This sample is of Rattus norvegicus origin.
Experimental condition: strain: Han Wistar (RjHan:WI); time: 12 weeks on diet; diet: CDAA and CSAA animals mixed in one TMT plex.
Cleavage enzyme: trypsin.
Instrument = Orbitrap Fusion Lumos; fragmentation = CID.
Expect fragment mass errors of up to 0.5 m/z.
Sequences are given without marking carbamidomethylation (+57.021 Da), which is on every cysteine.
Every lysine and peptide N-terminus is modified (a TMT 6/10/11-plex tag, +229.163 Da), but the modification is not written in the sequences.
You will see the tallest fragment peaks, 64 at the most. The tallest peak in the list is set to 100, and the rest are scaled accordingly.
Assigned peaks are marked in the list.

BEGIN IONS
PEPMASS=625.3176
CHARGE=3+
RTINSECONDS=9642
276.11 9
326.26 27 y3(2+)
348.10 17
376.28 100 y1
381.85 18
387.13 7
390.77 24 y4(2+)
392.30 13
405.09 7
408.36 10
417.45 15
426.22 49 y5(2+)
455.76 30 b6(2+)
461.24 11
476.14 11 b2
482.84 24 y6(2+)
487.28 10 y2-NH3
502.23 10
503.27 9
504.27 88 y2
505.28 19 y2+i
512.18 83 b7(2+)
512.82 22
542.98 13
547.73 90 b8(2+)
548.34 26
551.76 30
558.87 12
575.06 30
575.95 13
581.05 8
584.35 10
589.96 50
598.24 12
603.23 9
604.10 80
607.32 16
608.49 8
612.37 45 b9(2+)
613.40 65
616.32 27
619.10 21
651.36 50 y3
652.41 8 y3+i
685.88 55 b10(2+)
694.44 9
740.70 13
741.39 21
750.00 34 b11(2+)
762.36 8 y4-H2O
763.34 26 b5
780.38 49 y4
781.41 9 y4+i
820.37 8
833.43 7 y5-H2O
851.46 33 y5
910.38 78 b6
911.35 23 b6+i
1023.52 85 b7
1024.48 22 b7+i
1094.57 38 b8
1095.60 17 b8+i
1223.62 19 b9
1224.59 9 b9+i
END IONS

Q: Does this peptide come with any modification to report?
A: Yes, it carries oxidation on M10.

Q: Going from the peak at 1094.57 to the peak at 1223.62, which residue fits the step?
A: The two peaks differ by 129.05; this matches glutamate (E), residue mass 129.04.

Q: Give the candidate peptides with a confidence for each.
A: {"DMTDAFLAEM(ox)QK": "99%"}